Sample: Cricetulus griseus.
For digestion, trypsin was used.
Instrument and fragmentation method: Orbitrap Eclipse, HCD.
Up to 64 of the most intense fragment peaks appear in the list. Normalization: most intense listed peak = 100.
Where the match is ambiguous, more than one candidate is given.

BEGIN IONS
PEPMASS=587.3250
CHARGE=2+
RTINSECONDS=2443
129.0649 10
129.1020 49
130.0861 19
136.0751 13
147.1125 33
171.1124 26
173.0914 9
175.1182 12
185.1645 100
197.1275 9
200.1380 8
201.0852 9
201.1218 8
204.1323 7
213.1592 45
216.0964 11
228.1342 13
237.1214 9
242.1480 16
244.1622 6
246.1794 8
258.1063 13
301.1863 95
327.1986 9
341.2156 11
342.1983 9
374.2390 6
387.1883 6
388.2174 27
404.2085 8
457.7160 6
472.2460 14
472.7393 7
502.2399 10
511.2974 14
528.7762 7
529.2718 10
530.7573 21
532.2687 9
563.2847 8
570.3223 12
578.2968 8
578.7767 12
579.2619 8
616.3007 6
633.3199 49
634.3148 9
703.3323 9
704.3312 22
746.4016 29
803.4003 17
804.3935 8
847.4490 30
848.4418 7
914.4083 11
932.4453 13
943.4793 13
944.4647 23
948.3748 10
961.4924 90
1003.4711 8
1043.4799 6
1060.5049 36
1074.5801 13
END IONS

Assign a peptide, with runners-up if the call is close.
VLNTLTQQEK
P(correct): 0.99
Other possibilities: none

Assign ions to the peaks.
147.1125 is y1, 404.2085 is y3, 532.2687 is y4, 633.3199 is y5, 746.4016 is y6, 847.4490 is y7, 961.4924 is y8, 1074.5801 is y9, 213.1592 is b2, 327.1986 is b3, 129.1020 is y1-H2O, 130.0861 is y1-NH3, 387.1883 is y3-NH3, 943.4793 is y8-H2O, 944.4647 is y8-NH3, 472.2460 is y8-H2O²⁺, 472.7393 is y8-NH3²⁺, 529.2718 is y9-NH3²⁺, 185.1645 is a2, 200.1380 is int. LN-CO, 216.0964 is int. NT, 228.1342 is int. LN, 258.1063 is int. QE